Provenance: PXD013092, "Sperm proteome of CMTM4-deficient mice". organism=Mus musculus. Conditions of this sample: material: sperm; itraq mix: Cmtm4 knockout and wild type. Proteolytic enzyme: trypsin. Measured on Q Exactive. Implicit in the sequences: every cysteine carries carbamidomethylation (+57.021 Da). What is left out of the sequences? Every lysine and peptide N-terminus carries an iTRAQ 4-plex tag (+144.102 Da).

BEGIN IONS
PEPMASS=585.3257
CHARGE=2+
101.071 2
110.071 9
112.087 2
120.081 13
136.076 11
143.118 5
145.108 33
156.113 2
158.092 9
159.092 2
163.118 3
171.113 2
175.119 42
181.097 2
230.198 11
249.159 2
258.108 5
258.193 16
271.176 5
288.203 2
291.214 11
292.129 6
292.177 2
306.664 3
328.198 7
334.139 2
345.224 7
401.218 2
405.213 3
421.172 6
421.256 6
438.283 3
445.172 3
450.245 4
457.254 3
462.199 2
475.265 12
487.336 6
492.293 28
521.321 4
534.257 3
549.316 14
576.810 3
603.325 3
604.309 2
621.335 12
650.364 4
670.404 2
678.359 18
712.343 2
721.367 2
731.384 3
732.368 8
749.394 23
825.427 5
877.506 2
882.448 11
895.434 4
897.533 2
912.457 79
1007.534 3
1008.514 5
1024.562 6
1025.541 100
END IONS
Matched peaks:
y1 +R	175.12
y2 +I	288.20
y3 +G	345.22
y4 +F	492.29
y5 +E	621.34
y6 +Q	749.39
y7 +Y	912.46
b1 +L	258.19
b2 +Y	421.26
b3 +Q	549.32
b4 +E	678.36
b5 +F	825.43
b6 +G	882.45
y1-NH3	158.09
y2-NH3	271.18
y3-NH3	328.20
y4-NH3	475.27
y5-H2O	603.33
y5-NH3	604.31
y6-H2O	731.38
y6-NH3	732.37
y7-NH3	895.43
a1	230.20
a3	521.32
a4	650.36
precursor-NH3++	576.81
int GI-CO	143.12
int GI	171.11
int QE	258.11
int YQ	292.13
int EFG	334.14
int YQE	421.17
int QEFG	462.20
immonium Q	101.07
immonium R-NH3	112.09
immonium F	120.08
immonium Y	136.08
intact tag	145.11
Candidate: LYQEFGIR, probability 99%
PTMs: only the fixed ones; Elemental formula: C52[13C]3H84N13[15N]O14; Calculated monoisotopic mass: 1168.6362 Da; Precursor error: +0.5 ppm; Bonds covered: 7 of 7; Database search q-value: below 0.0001; Protein: Mitochondrial carnitine/acylcarnitine carrier protein (Slc25a20, Q9Z2Z6); Residues: 159-166; Protein's organism: Mus musculus; Neutral mass: 1168.637 Da; Order taken from the database: none